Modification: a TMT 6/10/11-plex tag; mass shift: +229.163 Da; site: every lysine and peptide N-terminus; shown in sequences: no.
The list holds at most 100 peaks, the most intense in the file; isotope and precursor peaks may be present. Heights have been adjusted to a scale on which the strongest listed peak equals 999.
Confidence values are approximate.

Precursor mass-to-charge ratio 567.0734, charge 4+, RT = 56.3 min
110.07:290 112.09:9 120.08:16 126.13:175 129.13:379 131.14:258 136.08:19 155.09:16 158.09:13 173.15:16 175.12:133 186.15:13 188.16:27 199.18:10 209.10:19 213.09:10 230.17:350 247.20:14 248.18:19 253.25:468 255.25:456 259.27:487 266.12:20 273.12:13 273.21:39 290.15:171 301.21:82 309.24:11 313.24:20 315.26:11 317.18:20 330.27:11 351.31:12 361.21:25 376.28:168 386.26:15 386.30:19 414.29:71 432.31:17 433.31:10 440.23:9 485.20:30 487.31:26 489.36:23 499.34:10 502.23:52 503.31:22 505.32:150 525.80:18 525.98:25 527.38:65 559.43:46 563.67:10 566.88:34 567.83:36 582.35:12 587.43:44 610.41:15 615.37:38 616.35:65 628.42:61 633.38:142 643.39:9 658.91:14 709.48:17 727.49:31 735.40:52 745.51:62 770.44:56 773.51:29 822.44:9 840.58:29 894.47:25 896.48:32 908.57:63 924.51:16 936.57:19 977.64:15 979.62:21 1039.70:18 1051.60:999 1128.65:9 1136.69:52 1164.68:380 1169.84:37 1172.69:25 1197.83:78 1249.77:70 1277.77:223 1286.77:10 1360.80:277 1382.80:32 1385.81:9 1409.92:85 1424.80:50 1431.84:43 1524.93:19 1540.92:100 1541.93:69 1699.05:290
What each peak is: 376.28 y(1) | 505.32 y(2) | 633.38 y(3) | 770.44 y(4) | 587.43 b(1) | 773.51 b(2) | 936.57 b(3) | 1051.60 b(4) | 1164.68 b(5) | 1277.77 b(6) | 1424.80 b(7) | 487.31 y(2)-18 | 615.37 y(3)-18 | 616.35 y(3)-17 | 924.51 y(6)-64 | 1360.80 b(7)-64 | 1431.84 b(8)-64 | 559.43 a(1) | 745.51 a(2) | 908.57 a(3) | 1136.69 a(5) | 1249.77 a(6) | 110.07 immonium H | 136.08 immonium Y | 230.17 tag ion | 126.13 reporter | 129.13 reporter | 131.14 reporter
Ranked matches: {"KWYDLLM[Oxidation]AHQEK": "99%"}
Formula: C96[13C]12H168N21[15N]3O26S
Monoisotopic mass: 2264.2596 Da
Error: +2.2 ppm
Intensity explained: 54%
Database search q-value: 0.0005
Protein's organism: Pisum sativum
Precursor neutral mass: 2264.264 Da
Residues the ladder does not order: none
Probable second peptide in the scan: AILTVLKPDDR [z=3] - 175.12 y(1) | 290.15 y(2) | 414.29 b(2) | 502.23 y(4) | 527.38 b(3) | 628.42 b(4) | 727.49 b(5) | 840.58 b(6) | 1172.69 y(8) | 1197.83 b(7) | 1409.92 b(9)

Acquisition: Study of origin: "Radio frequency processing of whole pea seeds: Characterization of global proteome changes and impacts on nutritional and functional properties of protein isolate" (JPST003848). Taxon: Lathyrus oleraceus subsp. oleraceus. Sample conditions: material: seed protein isolate. Digestion enzyme: trypsin. Spectrometer: Q Exactive.